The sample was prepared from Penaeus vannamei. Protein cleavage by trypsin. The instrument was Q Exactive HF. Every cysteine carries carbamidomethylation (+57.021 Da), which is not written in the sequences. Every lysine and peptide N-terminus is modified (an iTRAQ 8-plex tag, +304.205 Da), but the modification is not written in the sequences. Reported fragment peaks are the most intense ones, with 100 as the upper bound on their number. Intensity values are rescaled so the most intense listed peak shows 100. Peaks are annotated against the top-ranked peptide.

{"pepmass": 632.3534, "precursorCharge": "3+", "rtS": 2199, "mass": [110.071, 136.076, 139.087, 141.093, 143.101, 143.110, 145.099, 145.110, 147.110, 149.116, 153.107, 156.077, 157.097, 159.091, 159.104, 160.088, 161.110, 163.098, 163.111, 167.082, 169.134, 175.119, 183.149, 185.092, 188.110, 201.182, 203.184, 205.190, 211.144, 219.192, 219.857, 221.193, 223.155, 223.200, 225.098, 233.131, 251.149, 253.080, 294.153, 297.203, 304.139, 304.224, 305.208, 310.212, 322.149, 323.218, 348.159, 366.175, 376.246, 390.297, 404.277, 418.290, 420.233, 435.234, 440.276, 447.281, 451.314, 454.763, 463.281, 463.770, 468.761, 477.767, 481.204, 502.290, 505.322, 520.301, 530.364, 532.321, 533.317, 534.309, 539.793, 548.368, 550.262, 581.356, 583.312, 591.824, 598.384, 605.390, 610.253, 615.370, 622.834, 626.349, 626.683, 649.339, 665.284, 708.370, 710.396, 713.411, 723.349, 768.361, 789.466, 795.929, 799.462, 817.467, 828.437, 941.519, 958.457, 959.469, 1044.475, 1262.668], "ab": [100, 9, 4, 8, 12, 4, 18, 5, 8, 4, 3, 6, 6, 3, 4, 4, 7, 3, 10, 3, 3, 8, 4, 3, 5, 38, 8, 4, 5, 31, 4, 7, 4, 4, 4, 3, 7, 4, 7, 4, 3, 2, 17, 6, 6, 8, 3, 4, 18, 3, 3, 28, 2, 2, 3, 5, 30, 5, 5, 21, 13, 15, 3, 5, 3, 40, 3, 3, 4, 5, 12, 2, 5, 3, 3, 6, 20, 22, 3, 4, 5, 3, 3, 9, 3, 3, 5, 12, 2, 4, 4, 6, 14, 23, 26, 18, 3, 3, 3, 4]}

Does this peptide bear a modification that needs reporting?
No, none to report.

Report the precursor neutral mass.
Multiplying (m/z − 1.00728) by 3 gives a neutral mass of 1894.038 Da.

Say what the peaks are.
immonium H	110.071
int(PS-CO)	157.097
int(PS-H2O)	167.082
int(IP-CO)	183.149
int(PS)	185.092
int(IP)	211.144
int(HL-CO)	223.155
int(SH)	225.098
int(HL)	251.149
int(PSH-H2O)	304.139
int(PSH)	322.149
int(HLD)	366.175
b1	376.246
int(IPSH)	435.234
y1	451.314
b2	463.281
b7-H2O 2+	468.761
b7 2+	477.767
int(HLDD)	481.204
b3-H2O	502.290
b3	520.301
b8 2+	534.309
y6 2+	539.793
int(PSHLD)	550.262
y2-NH3	581.356
y7 2+	583.312
b9 2+	591.824
y2	598.384
b4-H2O	615.370
y8-H2O 2+	622.834
prec-H2O 3+	626.349
prec-NH3 3+	626.683
b10 2+	649.339
int(PSHLDD)	665.284
y10-NH3 2+	708.370
y3	713.411
b6-H2O	799.462
b6	817.467
y4	828.437
y5	941.519
y8	1262.668

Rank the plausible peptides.
1. ASGIPSHLDDFK, 99%

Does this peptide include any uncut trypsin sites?
No missed sites.

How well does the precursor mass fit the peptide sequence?
Expected m/z 632.3543; deviation -1.4 ppm.

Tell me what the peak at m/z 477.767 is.
m/z 477.767 is b7 2+: the first 7 residues (ASGIPSH), charge 2+.